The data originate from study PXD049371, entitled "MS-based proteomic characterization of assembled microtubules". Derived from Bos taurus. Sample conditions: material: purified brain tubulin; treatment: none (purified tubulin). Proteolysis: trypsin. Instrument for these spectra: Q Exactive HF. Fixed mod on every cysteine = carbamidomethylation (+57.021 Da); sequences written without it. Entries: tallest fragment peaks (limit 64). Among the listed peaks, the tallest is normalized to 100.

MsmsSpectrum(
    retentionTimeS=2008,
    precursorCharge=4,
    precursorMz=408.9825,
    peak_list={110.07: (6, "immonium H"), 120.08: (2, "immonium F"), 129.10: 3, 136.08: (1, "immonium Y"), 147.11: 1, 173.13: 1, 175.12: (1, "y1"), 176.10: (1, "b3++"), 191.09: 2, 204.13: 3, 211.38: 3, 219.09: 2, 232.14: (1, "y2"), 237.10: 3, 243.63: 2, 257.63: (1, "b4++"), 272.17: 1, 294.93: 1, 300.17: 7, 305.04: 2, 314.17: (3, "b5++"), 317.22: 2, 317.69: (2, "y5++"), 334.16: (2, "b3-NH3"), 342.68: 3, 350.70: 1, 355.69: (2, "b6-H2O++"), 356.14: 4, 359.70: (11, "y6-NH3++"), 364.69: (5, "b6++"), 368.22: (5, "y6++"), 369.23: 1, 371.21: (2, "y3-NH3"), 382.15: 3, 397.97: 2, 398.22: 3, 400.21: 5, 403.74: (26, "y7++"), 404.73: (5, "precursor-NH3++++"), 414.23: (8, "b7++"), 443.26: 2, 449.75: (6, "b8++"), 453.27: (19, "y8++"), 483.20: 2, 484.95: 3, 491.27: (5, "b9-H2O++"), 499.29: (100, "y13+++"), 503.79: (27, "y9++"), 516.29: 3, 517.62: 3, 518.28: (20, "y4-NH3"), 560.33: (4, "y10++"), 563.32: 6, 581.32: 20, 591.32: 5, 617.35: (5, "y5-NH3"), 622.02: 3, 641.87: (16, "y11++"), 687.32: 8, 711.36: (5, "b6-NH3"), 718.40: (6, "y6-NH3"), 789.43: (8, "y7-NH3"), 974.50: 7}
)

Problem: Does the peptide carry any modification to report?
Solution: The answer is no.

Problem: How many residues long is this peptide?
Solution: Residues: 14.

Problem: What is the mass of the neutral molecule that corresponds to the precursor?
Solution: First m/z − 1.00728, then × 4: 1631.901 Da.

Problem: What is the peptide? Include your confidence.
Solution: HGRYLTVATVFRGR
Certainty: 99%

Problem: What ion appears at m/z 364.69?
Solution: Identity of m/z 364.69: b6++ - the first 6 residues (HGRYLT), charge 2+.

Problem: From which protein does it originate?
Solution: Tubulin beta-3 chain (TUBB3, Q2T9S0), residues 307 to 320.

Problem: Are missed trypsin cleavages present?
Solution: The chain stayed uncut after R3 and R12, which makes 2.

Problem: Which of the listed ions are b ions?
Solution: b3, b4, b5, b6, b7 and b8.